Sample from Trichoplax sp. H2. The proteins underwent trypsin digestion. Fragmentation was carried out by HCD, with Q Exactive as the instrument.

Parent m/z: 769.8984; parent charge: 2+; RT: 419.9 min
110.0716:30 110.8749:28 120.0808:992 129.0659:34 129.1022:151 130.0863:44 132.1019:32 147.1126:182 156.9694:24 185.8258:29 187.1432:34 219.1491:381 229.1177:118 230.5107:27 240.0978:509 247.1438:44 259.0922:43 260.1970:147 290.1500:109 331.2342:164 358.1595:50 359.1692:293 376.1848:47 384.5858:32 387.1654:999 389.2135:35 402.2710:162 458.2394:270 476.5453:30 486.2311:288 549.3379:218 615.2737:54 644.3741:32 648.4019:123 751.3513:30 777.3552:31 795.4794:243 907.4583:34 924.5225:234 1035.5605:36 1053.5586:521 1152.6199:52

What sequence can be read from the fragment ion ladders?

Precursor m/z = 769.8984, charge = 2+, neutral mass = 1537.782 Da.

The y series is read from the C-terminus and starts from water plus a proton (19.018):
y1 147.1126: +128.0948 = K
y2 260.1970: +113.0844 = L/I
y3 331.2342: +71.0372 = A
y4 402.2710: +71.0368 = A
y5 549.3379: +147.0669 = F
y6 648.4019: +99.0640 = V
y7 795.4794: +147.0775 = F
y8 924.5225: +129.0431 = E
y9 1053.5586: +129.0361 = E
y10 1152.6199: +99.0613 = V
Intact peptide (MH+) less the final y ion: 386.17 = unidentified residues

b series (read from the N-terminus; start 1.007, a proton):
b? 240.0978: +239.0905 = unidentified residues
b? 387.1654: +147.0676 = F
b? 486.2311: +99.0657 = V
b? 615.2737: +129.0426 = E

That gives [gap 239.0905]FVEEFVFAALK; these steps do not settle the rest. L stands for leucine or isoleucine, which have the same mass.

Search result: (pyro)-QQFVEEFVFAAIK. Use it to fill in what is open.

239.0905 Da is (pyro)-QQ, whose residues add up to 239.091.
Total: 1537.782 Da calculated, 1537.782 Da from the precursor.

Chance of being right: 99%
Peaks accounted for:
147.1126 → y1
260.1970 → y2
331.2342 → y3
402.2710 → y4
549.3379 → y5
648.4019 → y6
795.4794 → y7
924.5225 → y8
1053.5586 → y9
1152.6199 → y10
240.0978 → b2
387.1654 → b3
486.2311 → b4
615.2737 → b5
129.1022 → y1-H2O
130.0863 → y1-NH3
1035.5605 → y9-H2O
359.1692 → a3
458.2394 → a4
219.1491 → int(FV-CO)
229.1177 → int(VE)
247.1438 → int(FV)
259.0922 → int(EE)
290.1500 → int(FAA)
358.1595 → int(VEE)
376.1848 → int(FVE)
120.0808 → imm. F